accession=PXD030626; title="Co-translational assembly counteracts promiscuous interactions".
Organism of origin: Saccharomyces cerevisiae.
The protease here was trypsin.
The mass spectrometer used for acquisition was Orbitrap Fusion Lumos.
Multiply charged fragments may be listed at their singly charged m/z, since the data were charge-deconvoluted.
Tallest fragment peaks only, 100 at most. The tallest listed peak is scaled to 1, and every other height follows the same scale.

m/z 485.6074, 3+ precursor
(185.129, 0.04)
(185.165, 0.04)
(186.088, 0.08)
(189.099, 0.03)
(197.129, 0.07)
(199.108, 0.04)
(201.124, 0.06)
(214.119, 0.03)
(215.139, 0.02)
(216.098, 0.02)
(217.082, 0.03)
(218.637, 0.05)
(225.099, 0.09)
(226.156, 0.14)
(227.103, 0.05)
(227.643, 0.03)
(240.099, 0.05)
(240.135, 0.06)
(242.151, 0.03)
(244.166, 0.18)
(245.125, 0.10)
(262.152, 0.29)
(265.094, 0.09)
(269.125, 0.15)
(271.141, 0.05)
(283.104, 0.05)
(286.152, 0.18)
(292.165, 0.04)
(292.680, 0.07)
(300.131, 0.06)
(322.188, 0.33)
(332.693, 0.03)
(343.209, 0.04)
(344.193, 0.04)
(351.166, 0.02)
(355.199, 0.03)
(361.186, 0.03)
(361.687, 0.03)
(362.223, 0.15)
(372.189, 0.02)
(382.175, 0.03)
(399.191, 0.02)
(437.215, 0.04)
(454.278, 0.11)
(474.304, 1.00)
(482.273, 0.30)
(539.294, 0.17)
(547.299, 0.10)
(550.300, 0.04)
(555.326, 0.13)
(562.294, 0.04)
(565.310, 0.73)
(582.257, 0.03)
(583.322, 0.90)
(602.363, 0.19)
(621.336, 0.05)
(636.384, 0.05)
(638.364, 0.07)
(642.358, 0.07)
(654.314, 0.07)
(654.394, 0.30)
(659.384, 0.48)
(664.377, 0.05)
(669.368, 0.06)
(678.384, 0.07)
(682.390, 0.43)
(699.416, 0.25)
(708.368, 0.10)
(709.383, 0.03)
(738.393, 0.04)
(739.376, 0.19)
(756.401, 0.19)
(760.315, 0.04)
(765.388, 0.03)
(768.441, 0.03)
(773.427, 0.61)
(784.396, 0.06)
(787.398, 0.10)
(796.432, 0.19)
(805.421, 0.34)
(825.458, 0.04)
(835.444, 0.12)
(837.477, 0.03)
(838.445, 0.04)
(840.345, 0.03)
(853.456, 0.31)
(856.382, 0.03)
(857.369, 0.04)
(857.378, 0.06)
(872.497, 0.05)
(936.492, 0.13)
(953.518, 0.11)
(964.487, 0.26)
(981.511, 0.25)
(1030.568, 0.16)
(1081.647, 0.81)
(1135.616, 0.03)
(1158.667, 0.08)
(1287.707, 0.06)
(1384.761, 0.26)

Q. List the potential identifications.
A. ERPVTVNGQIVSR - 99%

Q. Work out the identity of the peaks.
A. 186.088: int. GQ, 197.129: int. PV, 201.124: int. VT, 214.119: int. VN, 242.151: int. QI, 245.125: y(2)-NH3, 262.152: y(2), 269.125: b(2)-NH3, 271.141: int. VNG, 286.152: b(2), 292.165: b(5) 2+, 292.680: y(5)-H2O 2+, 300.131: int. NGQ, 332.693: b(6)-H2O 2+, 343.209: y(3)-H2O, 344.193: y(3)-NH3, 372.189: int. TVNG, 454.278: a(4), 474.304: y(4), 482.273: b(4), 539.294: b(10)-NH3 2+, 555.326: a(5), 565.310: b(5)-H2O, 583.322: b(5), 602.363: y(5), 642.358: y(6)-NH3, 654.394: a(6), 659.384: y(6), 664.377: b(6)-H2O, 682.390: b(6), 756.401: y(7)-NH3, 768.441: a(7), 773.427: y(7), 796.432: b(7), 825.458: a(8), 835.444: b(8)-H2O, 853.456: b(8), 872.497: y(8), 953.518: a(9), 964.487: b(9)-NH3, 981.511: b(9)

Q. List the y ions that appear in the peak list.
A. y2, y4, y5, y6, y7 and y8.

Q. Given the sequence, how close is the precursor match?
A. The error is +0.2 ppm, given a calculated m/z of 485.6073.

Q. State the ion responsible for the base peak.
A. m/z 474.304 corresponds to y(4), i.e. the last 4 residues (IVSR), charge 1+.